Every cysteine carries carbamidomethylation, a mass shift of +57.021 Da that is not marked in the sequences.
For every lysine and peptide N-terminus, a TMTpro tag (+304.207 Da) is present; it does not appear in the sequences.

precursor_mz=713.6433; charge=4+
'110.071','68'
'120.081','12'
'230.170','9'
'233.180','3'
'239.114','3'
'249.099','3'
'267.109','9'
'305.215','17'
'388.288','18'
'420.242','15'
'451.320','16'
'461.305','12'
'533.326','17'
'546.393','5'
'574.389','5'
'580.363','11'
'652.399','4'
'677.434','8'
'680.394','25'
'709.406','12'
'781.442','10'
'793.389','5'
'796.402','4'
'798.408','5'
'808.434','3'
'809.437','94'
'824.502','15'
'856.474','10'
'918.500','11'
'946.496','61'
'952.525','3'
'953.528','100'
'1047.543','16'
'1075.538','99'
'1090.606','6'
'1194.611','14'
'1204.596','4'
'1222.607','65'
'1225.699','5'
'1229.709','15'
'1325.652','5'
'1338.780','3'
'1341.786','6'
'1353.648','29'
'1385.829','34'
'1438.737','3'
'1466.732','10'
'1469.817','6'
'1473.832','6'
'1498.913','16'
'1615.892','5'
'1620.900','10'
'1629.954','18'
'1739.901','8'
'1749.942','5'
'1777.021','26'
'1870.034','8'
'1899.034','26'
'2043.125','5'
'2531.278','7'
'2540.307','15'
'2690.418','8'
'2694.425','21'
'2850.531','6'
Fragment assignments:
451.320 → y1
580.363 → y2
709.406 → y3
856.474 → y4
953.528 → y5
1385.829 → y6
1498.913 → y7
1629.954 → y8
1777.021 → y9
2043.125 → y11
420.242 → b1
533.326 → b2
680.394 → b3
809.437 → b4
946.496 → b5
1075.538 → b6
1222.607 → b7
1353.648 → b8
1466.732 → b9
1899.034 → b10
1204.596 → b7-H2O
652.399 → a3
781.442 → a4
918.500 → a5
1047.543 → a6
1194.611 → a7
1325.652 → a8
1438.737 → a9
239.114 → internal EH-CO
249.099 → internal EH-H2O
267.109 → internal EH
546.393 → internal IK
677.434 → internal MIK
824.502 → internal FMIK
110.071 → imm H
120.081 → imm F
305.215 → whole tag
Candidate: DLFEHEFMIKPFEEK (near certain, 99%)
Modifications: only the fixed ones
Monoisotopic mass: 2850.5448 Da
Mass error: -0.2 ppm
Matched intensity: 81%
Backbone bonds with an ion: 14 of 14
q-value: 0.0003
Organism: Rattus norvegicus
Measured neutral mass: 2850.544 Da
Order not shown by the fragments: none

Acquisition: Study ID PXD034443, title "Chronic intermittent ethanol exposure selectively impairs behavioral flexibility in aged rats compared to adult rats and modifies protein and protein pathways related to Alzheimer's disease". Sample organism: Rattus norvegicus. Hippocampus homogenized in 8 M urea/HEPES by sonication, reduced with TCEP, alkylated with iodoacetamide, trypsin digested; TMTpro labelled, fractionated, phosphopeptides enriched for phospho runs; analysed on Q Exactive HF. Conditions of this sample: material: hippocampus; time: young adult (8 weeks old at start); tmt mix: ethanol gavage and water gavage rats; fraction: 4. The enzyme used for digestion was trypsin. Mass spectrometer used: Q Exactive HF.